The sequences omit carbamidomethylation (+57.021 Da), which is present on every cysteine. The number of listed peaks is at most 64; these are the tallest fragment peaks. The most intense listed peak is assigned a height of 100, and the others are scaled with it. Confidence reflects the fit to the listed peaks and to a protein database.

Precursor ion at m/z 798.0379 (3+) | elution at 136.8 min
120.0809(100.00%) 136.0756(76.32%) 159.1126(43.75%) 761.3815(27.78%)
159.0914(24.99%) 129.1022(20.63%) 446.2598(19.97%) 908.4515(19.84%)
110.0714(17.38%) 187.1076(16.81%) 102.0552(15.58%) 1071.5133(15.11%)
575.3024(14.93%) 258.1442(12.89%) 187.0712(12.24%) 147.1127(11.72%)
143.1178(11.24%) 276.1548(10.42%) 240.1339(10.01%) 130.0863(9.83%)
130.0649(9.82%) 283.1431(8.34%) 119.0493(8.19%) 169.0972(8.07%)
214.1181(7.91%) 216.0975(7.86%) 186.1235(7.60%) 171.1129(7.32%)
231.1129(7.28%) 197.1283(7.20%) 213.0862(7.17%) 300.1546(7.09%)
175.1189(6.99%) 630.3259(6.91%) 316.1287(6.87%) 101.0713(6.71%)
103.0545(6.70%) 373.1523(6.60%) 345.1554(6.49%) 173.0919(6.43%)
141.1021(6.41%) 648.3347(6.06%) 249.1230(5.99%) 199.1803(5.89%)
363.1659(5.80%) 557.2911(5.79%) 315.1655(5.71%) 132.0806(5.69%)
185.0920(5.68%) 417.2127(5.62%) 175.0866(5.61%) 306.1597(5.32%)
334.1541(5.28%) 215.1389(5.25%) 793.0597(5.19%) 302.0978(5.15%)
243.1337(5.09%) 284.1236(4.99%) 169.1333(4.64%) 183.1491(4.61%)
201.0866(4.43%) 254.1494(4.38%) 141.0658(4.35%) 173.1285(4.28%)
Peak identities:
y1 +K	147.11
y2 +E	276.15
y4 +GL	446.26
y5 +E	575.30
y6 +W	761.38
y7 +F	908.45
y8 +Y	1071.51
b2 +SV	187.11
b6	648.33
y1-18	129.10
y1-17	130.09
y2-18	258.14
y5-18	557.29
b2-18	169.10
b4-18	417.21
b6-18	630.33
a2	159.11
int(VA-28)	143.12
int(VA)	171.11
int(TA)	173.09
int(NV-28)	186.12
int(AD)	187.07
int(AE)	201.09
int(NV)	214.12
int(LE-28)	215.14
int(TN)	216.10
int(FT-18)	231.11
int(LE)	243.13
int(FT)	249.12
int(VAE)	300.15
int(DGE)	302.10
int(FW-28)	306.16
int(TNV)	315.17
int(WE)	316.13
int(FW)	334.15
int(FTN-18)	345.16
int(FTN)	363.17
int(WEG)	373.15
imm. E	102.06
imm. F	120.08
imm. Y	136.08
imm. W	159.09
Top hit: SVFTNVAETADGEYFWEGLEK (0.90)
PTMs: none | Formula: C109H154N24O37 | Calculated monoisotopic mass: 2391.0907 Da | Precursor mass error: +0.5 ppm | Cleavages seen: 9 of 20 | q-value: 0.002 | Source protein: Phosphoenolpyruvate carboxykinase [GTP] (bma-pck-1, A0A0J9XT10) | Protein's organism: Brugia malayi | Order not fixed by the main ion series: S1-V2, F3-V6, A7-E13, G18-L19

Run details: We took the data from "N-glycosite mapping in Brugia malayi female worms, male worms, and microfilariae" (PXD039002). Organism: Brugia malayi. Conditions of this sample: material: microfilariae; time: microfilariae; treatment: PNGase F deglycosylation in 18O water; extract: total tryptic peptides (no enrichment). Protease: trypsin. MS/MS on Q Exactive, fragmentation by HCD.